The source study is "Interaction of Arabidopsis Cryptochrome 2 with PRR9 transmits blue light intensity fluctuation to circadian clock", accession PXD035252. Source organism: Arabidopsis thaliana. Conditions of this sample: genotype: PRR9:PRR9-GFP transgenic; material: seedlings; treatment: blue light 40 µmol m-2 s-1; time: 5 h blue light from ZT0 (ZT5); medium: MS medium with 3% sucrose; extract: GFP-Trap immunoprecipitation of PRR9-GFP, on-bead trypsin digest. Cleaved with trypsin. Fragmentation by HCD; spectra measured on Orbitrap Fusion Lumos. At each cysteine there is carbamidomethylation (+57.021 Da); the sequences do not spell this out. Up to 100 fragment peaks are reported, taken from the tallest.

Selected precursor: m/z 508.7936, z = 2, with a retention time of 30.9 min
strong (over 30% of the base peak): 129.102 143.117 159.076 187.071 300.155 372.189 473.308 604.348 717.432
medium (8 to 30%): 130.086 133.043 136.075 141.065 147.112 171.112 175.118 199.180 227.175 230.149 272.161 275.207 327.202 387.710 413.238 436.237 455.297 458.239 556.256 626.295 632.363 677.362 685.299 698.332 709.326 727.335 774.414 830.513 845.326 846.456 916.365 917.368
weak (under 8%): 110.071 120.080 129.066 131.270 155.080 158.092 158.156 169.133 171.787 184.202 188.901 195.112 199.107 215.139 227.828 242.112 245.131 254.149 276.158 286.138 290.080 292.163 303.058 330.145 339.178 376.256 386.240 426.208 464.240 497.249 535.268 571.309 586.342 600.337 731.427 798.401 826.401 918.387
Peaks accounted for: 147.112 = y1+ +K; 275.207 = y2+ +K; 376.256 = y3+ +T; 473.308 = y4+ +P; 604.348 = y5+ +M; 717.432 = y6+ +I; 830.513 = y7+ +I; 187.071 = b2+ +GE; 300.155 = b3+ +I; 413.238 = b4+ +I; 129.102 = y1-H2O+; 130.086 = y1-NH3+; 455.297 = y4-H2O+; 586.342 = y5-H2O+; 159.076 = a2+; 272.161 = a3+; 171.112 = internal PT-CO; 199.107 = internal PT; 199.180 = internal II-CO; 227.175 = internal II; 230.149 = internal TK; 245.131 = internal IM; 327.202 = internal PTK; 330.145 = internal MPT; 458.239 = internal MPTK
Sequence: GEIIMPTKK
Conf.: confident, 99%
Modifications: none
Elemental formula: C45H81N11O13S
Bonds covered: 7 of 8
From protein: Large ribosomal subunit protein bL31c (RPL31, Q9FWS4)
Protein positions: 127-135
Taxon: Arabidopsis thaliana